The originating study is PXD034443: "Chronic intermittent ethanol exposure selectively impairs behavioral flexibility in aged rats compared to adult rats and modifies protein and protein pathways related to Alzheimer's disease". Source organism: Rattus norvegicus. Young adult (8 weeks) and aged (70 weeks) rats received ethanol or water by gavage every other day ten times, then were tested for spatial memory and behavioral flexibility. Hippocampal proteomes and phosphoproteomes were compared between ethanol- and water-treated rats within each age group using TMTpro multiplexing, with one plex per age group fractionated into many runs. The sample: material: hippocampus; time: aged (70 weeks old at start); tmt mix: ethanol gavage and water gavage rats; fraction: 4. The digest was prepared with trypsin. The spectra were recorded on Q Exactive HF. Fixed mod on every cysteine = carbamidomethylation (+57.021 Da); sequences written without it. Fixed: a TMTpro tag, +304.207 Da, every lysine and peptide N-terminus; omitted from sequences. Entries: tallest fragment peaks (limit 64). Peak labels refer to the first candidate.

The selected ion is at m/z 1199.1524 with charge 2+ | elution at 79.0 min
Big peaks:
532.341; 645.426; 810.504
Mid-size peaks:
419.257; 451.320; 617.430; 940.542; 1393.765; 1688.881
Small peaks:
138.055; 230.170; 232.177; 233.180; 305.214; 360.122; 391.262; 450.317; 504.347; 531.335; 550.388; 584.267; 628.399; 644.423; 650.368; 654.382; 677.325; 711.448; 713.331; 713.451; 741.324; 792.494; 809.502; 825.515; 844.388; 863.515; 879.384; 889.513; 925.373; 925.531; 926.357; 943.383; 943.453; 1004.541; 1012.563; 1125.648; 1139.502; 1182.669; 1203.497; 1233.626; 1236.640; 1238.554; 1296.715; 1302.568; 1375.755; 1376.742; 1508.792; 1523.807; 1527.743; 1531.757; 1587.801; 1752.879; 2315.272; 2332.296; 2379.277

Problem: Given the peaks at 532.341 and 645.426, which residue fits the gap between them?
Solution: The distance between the peaks is 113.085, which fits the residue mass of leucine or isoleucine (L/I), 113.084.

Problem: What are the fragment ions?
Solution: y1 +K (451.320), y2 +V (550.388), y3 +Y (713.451), y4 +P (810.504), y5 +D (925.531), y6 +S (1012.563), y7 +L (1125.648), y8 +G (1182.669), y9 +N (1296.715), y10 +P (1393.765), y11 +D (1508.792), y13 +PM(ox) (1752.879), b1 +N (419.257), b2 +L (532.341), b3 +I (645.426), b5 +PM(ox) (889.513), b6 +D (1004.541), b12 (1587.801), y4-H2O (792.494), y10-H2O (1375.755), y10-NH3 (1376.742), y13-CH4SO (1688.881), b3-NH3 (628.399), b5-CH4SO (825.515), b6-CH4SO (940.542), b12-CH4SO (1523.807), a1 (391.262), a2 (504.347), a3 (617.430), internal PM(ox)D (360.122), internal PNGLSD (584.267), cleaved tag (305.214)

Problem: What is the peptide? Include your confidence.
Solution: NLIPM(ox)DPNGLSDPYVK
Conf.: 99%

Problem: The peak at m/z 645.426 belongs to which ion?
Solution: m/z 645.426 corresponds to b3, i.e. the first 3 residues (NLI), charge 1+.

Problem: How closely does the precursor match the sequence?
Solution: The computed m/z is 1199.1526; the error is therefore -0.2 ppm.